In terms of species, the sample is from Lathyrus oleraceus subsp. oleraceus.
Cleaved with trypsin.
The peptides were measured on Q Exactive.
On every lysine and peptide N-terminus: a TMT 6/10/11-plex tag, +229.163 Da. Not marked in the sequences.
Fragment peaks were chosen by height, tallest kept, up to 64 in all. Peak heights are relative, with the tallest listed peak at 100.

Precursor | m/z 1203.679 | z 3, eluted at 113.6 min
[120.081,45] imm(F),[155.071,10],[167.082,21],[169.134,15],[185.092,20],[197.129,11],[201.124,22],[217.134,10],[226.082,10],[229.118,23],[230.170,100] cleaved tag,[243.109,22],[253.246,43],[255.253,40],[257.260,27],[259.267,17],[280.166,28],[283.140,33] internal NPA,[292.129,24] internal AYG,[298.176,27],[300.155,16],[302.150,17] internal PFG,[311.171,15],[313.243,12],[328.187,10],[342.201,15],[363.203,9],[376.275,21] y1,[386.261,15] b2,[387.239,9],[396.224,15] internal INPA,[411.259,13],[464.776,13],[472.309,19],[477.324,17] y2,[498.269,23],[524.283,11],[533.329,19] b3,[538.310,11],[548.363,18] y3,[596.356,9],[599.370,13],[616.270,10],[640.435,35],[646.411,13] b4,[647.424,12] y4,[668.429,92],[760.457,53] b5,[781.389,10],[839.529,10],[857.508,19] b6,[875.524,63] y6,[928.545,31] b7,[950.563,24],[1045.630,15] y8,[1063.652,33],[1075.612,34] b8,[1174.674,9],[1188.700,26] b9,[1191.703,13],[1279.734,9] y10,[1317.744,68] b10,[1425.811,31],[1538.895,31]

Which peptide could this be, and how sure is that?
GVFINPAFIEPFGLTLIEAAAYGLPMVATK [almost certain]

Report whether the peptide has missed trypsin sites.
The peptide contains none.

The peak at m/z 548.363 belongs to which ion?
The m/z 548.363 peak is y3, meaning the last 3 residues (ATK), charge 1+.